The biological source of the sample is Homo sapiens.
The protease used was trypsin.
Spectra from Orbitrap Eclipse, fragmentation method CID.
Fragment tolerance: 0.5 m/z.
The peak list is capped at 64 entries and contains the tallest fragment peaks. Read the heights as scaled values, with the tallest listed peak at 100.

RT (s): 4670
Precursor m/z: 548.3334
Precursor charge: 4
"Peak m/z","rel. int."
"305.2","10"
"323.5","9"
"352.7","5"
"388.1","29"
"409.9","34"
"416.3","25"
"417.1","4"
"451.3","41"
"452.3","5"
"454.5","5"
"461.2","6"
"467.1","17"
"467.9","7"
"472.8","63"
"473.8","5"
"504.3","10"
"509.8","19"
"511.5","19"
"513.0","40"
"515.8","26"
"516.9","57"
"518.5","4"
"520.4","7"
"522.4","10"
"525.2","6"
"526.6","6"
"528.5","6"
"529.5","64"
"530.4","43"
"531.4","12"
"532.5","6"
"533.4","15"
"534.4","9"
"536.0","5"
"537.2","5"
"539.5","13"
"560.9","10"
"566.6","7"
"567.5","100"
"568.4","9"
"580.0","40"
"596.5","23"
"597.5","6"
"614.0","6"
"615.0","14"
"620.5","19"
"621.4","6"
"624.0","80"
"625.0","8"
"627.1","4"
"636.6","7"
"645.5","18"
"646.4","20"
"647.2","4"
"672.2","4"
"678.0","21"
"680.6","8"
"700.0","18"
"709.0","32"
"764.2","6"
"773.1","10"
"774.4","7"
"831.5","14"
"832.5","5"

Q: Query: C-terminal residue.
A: Arginine (R).

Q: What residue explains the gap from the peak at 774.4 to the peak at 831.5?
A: The step is 57.1; glycine (G) has residue mass 57.0 and matches it.

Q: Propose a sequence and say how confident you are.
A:
1. [TMTpro]-DLIQGLLTVDPNK[TMTpro]R [almost certain]

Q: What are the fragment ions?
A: 409.9 [y4 2+] | 516.9 [y6 2+] | 529.5 [b7 2+] | 533.4 [b2] | 567.5 [y7 2+] | 580.0 [b8 2+] | 620.5 [b9-H2O 2+] | 624.0 [y8 2+] | 646.4 [b3] | 678.0 [b10-H2O 2+] | 680.6 [y9 2+] | 709.0 [y10 2+] | 773.1 [y11 2+] | 774.4 [b4] | 831.5 [b5] | 832.5 [b5 isotope]